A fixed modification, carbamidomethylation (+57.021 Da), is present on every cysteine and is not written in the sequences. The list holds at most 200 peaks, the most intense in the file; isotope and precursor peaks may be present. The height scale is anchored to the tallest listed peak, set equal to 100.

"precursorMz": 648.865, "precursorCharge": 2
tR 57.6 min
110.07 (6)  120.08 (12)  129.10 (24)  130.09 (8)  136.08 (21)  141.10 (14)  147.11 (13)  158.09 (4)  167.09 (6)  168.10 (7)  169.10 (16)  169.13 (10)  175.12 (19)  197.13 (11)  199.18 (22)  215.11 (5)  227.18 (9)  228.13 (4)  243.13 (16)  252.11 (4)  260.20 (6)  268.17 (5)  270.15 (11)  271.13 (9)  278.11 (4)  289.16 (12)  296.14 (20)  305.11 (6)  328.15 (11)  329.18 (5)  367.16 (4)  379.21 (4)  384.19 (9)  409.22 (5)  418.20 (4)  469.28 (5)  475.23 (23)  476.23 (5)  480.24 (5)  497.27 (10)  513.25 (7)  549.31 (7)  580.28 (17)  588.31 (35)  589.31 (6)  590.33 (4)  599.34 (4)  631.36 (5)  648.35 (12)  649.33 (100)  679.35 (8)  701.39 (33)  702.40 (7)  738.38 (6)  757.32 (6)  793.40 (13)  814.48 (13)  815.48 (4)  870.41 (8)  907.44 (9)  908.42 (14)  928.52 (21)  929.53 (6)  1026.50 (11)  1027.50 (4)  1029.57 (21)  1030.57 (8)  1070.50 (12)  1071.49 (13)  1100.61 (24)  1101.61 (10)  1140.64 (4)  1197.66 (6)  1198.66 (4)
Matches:
1) VPATNLILGEGRG (near certain, 99%)
Mods: none
Elemental formula: C56H97N17O18
Share of listed intensity explained: 37%
Bond coverage: 10 of 12
Protein's organism: Homo sapiens
Precursor neutral mass: 1295.715 Da
Ion assignments: 289.16: y3 | 418.20: y4 | 475.23: y5 | 588.31: y6 | 701.39: y7 | 814.48: y8 | 928.52: y9 | 1029.57: y10 | 1100.61: y11 | 1197.66: y12 | 599.34: y12^2+ | 197.13: b2 | 268.17: b3 | 215.11: y2-NH3 | 590.33: y12-H2O^2+ | 169.13: a2 | 270.15: int(PAT) | 329.18: int(TNL) | 384.19: int(PATN) | 497.27: int(PATNL) | 476.23: y5 13C | 589.31: y6 13C | 702.40: y7 13C | 815.48: y8 13C | 929.53: y9 13C | 1030.57: y10 13C | 1101.61: y11 13C | 1198.66: y12 13C

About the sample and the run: Material from Homo sapiens was analysed. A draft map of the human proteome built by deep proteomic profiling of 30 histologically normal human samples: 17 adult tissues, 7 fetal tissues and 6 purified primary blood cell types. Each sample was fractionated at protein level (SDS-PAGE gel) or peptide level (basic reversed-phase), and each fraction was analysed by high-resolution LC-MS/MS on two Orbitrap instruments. Experimental condition: clinical group: histologically normal; time: adult; material: liver; extract: SDS-PAGE gel protein fractionation; method: gel fractionation, LTQ Orbitrap Elite; fraction: 06. Ion dissociation was performed by HCD.